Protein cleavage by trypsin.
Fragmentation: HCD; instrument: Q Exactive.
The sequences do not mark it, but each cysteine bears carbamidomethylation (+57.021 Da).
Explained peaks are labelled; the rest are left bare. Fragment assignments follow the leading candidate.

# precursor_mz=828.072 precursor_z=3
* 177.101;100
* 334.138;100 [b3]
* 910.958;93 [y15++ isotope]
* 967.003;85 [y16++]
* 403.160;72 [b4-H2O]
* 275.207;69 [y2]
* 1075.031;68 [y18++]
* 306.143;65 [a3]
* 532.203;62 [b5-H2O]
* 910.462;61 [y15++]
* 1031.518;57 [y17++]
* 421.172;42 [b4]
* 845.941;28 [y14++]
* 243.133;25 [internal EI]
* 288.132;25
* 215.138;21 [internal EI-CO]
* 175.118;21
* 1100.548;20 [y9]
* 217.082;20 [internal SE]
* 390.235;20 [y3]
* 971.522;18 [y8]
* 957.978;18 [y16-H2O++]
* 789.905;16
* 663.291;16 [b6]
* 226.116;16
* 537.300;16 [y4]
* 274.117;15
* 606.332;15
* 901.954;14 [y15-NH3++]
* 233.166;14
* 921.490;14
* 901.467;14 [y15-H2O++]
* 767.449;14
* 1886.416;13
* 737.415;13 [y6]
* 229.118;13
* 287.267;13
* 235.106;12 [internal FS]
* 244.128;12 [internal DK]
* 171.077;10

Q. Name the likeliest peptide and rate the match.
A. [Acetyl]-SGFSEIEISDFKEAYSLFDKK 0.99

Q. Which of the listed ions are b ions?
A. b3, b4 and b6.

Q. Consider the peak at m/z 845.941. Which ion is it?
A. m/z 845.941 represents y14++, namely the last 14 residues (ISDFKEAYSLFDKK), charge 2+.